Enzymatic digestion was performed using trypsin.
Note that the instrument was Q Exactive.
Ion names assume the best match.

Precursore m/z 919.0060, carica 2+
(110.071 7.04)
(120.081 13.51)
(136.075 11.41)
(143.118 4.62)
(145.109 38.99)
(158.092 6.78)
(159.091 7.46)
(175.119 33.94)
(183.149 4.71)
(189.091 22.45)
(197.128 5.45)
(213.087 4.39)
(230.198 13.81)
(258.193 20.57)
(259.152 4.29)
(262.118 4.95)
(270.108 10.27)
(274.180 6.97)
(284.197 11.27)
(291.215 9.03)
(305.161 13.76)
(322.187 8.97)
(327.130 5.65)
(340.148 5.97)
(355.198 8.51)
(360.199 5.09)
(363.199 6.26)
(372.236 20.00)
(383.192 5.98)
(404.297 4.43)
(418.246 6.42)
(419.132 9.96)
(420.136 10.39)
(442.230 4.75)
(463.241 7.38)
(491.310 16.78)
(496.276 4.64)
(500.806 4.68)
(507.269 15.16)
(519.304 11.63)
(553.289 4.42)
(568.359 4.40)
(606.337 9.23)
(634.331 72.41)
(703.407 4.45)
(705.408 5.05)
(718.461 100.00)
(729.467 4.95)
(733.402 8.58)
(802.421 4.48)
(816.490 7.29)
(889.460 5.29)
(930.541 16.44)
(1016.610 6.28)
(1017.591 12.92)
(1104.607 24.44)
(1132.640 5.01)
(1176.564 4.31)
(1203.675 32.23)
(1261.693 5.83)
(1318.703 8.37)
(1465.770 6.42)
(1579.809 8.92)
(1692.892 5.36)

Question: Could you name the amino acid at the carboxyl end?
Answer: Arginine, symbol R.

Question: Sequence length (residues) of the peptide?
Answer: Residues: 15.

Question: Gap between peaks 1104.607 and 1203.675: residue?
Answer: The gap amounts to 99.068; the matching residue is valine (V) at residue mass 99.068.

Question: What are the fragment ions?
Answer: {"F immonium": 120.081, "cleaved tag": 145.109, "y1-NH3": 158.092, "y1": 175.119, "internal PN[Deamidated]": 213.087, "a1": 230.198, "b1": 258.193, "internal NF": 262.118, "internal PN[Deamidated]G": 270.108, "internal GIL": 284.197, "y2-NH3": 305.161, "y2": 322.187, "b2": 372.236, "internal PN[Deamidated]GI": 383.192, "y3-NH3": 418.246, "a3": 491.310, "internal PN[Deamidated]GIL": 496.276, "b3": 519.304, "a4": 606.337, "b4": 634.331, "a5": 705.408, "y6": 718.461, "b5": 733.402, "b6-H2O": 802.421, "b7-H2O": 889.460, "y8": 930.541, "y10": 1104.607, "b10": 1176.564, "y11": 1203.675, "y12": 1318.703, "y13": 1465.770, "y14": 1579.809}

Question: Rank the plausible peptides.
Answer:
- [iTRAQ4plex]-LNFDVSSPN[Deamidated]GILLFR (prob. 0.99)

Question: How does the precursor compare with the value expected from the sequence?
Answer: Referenced to the computed m/z of 919.0024, the error is +3.9 ppm.

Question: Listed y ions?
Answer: y1, y2, y6, y8, y10, y11, y12, y13 and y14.